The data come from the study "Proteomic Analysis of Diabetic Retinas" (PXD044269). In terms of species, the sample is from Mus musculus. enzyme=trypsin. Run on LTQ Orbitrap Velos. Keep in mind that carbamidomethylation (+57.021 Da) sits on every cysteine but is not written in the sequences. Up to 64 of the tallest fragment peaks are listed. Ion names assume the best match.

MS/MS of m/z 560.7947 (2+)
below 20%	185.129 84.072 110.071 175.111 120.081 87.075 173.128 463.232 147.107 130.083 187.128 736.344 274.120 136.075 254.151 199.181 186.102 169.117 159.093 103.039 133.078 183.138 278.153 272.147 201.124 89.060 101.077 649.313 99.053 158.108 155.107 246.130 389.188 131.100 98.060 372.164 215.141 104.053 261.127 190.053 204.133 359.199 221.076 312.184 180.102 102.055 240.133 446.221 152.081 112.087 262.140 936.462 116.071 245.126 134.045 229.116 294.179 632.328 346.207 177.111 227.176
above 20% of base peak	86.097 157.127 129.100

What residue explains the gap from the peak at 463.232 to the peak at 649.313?
The separation is 186.081, consistent with tryptophan (W) at residue mass 186.079.

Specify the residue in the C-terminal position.
K, lysine.

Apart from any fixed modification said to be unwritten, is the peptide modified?
Modifications to report: none.

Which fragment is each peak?
y2 (278.153) | y4 (463.232) | y5 (649.313) | y6 (736.344) | y8 (936.462) | b2 (185.129) | y2-NH3 (261.127) | y3-NH3 (389.188) | b3-H2O (254.151) | internal-WGQ (372.164) | imm(L/I) (86.097) | imm(M) (104.053) | imm(W) (159.093)

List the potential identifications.
IASLSWGQMK
Match probability: 99%

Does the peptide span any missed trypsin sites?
Zero.

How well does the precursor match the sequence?
Error in ppm: +0.2 (calculated m/z 560.7946).

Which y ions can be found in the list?
y2, y4, y5, y6 and y8.